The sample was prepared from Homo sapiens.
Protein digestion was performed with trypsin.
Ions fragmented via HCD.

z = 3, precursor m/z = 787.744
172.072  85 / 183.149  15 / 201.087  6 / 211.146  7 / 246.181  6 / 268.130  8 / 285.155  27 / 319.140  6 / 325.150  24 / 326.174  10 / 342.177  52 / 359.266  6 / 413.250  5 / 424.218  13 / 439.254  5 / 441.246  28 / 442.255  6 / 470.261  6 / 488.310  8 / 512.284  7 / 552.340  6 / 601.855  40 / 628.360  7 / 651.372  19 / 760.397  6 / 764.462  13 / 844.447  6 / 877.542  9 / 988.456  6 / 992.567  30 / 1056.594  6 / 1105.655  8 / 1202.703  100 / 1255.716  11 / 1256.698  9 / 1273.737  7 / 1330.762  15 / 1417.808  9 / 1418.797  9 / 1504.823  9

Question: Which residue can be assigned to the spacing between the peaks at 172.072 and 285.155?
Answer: Measured gap 113.083 versus residue mass 113.084: a match to leucine or isoleucine (L/I).

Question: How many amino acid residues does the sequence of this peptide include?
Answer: It has 22 residues.

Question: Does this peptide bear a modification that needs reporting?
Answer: Yes, report carbamylation on the N-terminus.

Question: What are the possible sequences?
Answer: [Carbamyl]-QLGVAESESSGAPIDLLYELVK - firm, 99%

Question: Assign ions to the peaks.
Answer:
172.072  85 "b1" / 183.149  15 "internal PI-CO" / 201.087  6 "internal AE" / 211.146  7 "internal PI" / 246.181  6 "y2" / 268.130  8 "b2-NH3" / 285.155  27 "b2" / 319.140  6 "?" / 325.150  24 "b3-NH3" / 326.174  10 "internal PID" / 342.177  52 "b3" / 359.266  6 "y3" / 413.250  5 "a4" / 424.218  13 "b4-NH3" / 439.254  5 "internal PIDL" / 441.246  28 "b4" / 442.255  6 "?" / 470.261  6 "?" / 488.310  8 "y4" / 512.284  7 "b5" / 552.340  6 "internal PIDLL" / 601.855  40 "y10 2+" / 628.360  7 "?" / 651.372  19 "y5" / 760.397  6 "?" / 764.462  13 "y6" / 844.447  6 "?" / 877.542  9 "y7" / 988.456  6 "?" / 992.567  30 "y8" / 1056.594  6 "?" / 1105.655  8 "y9" / 1202.703  100 "y10" / 1255.716  11 "?" / 1256.698  9 "?" / 1273.737  7 "y11" / 1330.762  15 "y12" / 1417.808  9 "y13" / 1418.797  9 "?" / 1504.823  9 "y14"

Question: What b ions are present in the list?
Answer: b1, b2, b3, b4 and b5.